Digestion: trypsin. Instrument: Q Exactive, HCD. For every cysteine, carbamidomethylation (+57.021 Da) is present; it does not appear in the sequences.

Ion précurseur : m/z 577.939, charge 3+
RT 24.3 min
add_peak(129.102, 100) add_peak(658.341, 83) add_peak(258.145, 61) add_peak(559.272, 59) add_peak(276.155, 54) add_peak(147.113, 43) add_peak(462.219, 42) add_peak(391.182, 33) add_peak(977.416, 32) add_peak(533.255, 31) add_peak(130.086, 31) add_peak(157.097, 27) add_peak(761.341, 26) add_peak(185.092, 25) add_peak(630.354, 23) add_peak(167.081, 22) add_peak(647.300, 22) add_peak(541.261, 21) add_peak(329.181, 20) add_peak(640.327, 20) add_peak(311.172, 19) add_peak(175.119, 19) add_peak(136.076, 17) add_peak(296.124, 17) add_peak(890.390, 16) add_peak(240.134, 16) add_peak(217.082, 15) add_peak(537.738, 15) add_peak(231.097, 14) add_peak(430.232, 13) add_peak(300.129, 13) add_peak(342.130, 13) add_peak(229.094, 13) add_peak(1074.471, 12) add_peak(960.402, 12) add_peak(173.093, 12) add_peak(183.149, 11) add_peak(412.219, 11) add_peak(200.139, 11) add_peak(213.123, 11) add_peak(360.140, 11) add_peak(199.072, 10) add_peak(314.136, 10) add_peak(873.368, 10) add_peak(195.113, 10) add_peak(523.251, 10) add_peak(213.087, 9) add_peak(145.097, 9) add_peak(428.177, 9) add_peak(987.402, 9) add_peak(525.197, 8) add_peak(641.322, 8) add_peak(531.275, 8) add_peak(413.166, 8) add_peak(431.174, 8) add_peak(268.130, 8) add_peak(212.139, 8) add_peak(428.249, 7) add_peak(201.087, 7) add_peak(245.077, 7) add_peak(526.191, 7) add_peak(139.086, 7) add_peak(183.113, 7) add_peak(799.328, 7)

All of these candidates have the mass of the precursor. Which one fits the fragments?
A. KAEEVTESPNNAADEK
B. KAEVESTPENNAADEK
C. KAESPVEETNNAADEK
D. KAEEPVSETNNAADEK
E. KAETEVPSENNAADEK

The answer is KAETEVPSENNAADEK, option E. Matched b and y ions: 12 for A, 11 for B, 9 for C, 9 for D and 16 for E.

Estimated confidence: secure, 99%
Interpreted peaks: 129.102 is y(1)-H2O | 130.086 is y(1)-NH3 | 147.113 is y(1) | 157.097 is int(PS-CO) | 167.081 is int(PS-H2O) | 173.093 is int(AE-CO) | 183.113 is b(2)-NH3 | 185.092 is int(PS) | 199.072 is int(SE-H2O) | 200.139 is b(2) | 201.087 is int(AE) | 213.087 is int(ET-H2O) | 217.082 is int(SE) | 229.094 is int(NN) | 231.097 is int(ET) | 245.077 is int(DE) | 258.145 is y(2)-H2O | 276.155 is y(2) | 296.124 is int(PSE-H2O) | 300.129 is int(NNA) | 311.172 is b(3)-H2O | 314.136 is int(PSE) | 329.181 is b(3) | 342.130 is int(ETE-H2O) | 360.140 is int(ETE) | 391.182 is y(3) | 412.219 is b(4)-H2O | 428.177 is int(PSEN) | 430.232 is b(4) | 431.174 is int(AETE) | 462.219 is y(4) | 531.275 is a(5) | 533.255 is y(5) | 537.738 is y(10)^2+ | 541.261 is b(5)-H2O | 559.272 is b(5) | 640.327 is b(6)-H2O | 647.300 is y(6) | 658.341 is b(6) | 761.341 is y(7) | 890.390 is y(8) | 977.416 is y(9) | 1074.471 is y(10)